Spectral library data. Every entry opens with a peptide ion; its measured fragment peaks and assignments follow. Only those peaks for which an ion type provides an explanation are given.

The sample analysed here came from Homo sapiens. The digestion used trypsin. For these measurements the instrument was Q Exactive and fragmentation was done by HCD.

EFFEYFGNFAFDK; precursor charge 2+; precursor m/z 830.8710
120.081 / 100 "immonium F", 249.123 / 57 "a2", 277.118 / 53 "b2", 136.075 / 36 "immonium Y", 129.102 / 18 "y1-H2O"
147.112 / 18 "y1", 945.435 / 17 "y8", 798.376 / 16 "y7", 480.246 / 12 "y4", 1108.513 / 11 "y9"
409.207 / 10 "y3", 319.140 / 9 "int(FGN)", 406.173 / 9 "b3-H2O", 262.139 / 7 "y2", 130.086 / 7 "y1-NH3"
627.315 / 4 "y5", 244.129 / 3 "y2-H2O", 259.108 / 3 "b2-H2O", 265.117 / 3 "int(EY-CO)", 295.143 / 3 "int(FF)"
293.111 / 3 "int(EY)"
ID confidence: confident, 99%

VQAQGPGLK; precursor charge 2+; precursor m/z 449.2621
72.081 / 100 "immonium V", 86.097 / 23 "immonium L/I", 670.388 / 23 "y7", 228.134 / 19 "b2", 471.292 / 19 "y5"
129.102 / 17 "y1-H2O", 414.270 / 12 "y4", 211.108 / 11 "b2-NH3", 84.081 / 10 "immonium K-NH3", 147.113 / 10 "y1"
70.066 / 8 "immonium P", 582.325 / 7 "y6-NH3", 101.071 / 7 "immonium Q", 781.420 / 6 "y8-NH3", 130.086 / 6 "y1-NH3"
84.045 / 6 "immonium Q-NH3", 155.081 / 6 "int(GP)", 325.186 / 4 "int(GPGL)", 200.103 / 4 "int(QA)", 599.348 / 3 "y6"
212.104 / 3 "int(GPG)", 268.166 / 2 "int(PGL)", 798.442 / 2 "y8", 260.198 / 2 "y2", 172.108 / 2 "int(QA-CO)"
200.140 / 2 "a2", 299.171 / 1 "b3"
ID confidence: confident, 99%